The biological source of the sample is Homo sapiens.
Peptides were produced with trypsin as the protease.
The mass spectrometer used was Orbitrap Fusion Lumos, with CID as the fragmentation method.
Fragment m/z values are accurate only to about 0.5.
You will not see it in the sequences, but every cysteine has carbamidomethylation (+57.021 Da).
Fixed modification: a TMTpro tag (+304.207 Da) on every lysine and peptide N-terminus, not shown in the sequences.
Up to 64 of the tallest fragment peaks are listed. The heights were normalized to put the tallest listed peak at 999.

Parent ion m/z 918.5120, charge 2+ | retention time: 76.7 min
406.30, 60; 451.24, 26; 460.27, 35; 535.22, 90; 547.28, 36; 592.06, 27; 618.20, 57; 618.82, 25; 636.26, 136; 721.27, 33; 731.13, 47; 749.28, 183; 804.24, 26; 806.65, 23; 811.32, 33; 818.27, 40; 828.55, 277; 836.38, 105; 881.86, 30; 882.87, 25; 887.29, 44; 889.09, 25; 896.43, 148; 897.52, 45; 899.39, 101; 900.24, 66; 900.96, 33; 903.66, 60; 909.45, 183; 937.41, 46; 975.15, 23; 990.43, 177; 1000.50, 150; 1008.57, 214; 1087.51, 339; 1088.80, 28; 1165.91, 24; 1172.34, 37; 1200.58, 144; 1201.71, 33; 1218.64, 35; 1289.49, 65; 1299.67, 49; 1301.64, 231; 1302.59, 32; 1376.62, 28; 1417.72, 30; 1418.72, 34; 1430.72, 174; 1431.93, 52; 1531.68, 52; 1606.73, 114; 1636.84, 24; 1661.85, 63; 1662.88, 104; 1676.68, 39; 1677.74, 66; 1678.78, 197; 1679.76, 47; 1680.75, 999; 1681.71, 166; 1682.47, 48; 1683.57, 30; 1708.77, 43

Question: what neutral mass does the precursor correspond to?
1835.009 Da, which is the difference m/z − 1.00728 multiplied by 2.

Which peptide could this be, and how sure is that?
TETLSTAPLASWVR
Conf.: 0.99

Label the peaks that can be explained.
y3 (460.27), b2 (535.22), y4 (547.28), b3 (636.26), a4 (721.27), b4 (749.28), y7-NH3 (811.32), y7 (828.55), b5 (836.38), y8 (899.39), y8 isotope (900.24), b6 (937.41), b7-H2O (990.43), y9 (1000.50), b7 (1008.57), y10 (1087.51), y11 (1200.58), y11 isotope (1201.71), b9 (1218.64), y12 (1301.64), y12 isotope (1302.59), b11 (1376.62), y13 (1430.72), b13 (1661.85)

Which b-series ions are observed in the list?
b2, b3, b4, b5, b6, b7, b9, b11 and b13.

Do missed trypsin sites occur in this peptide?
No.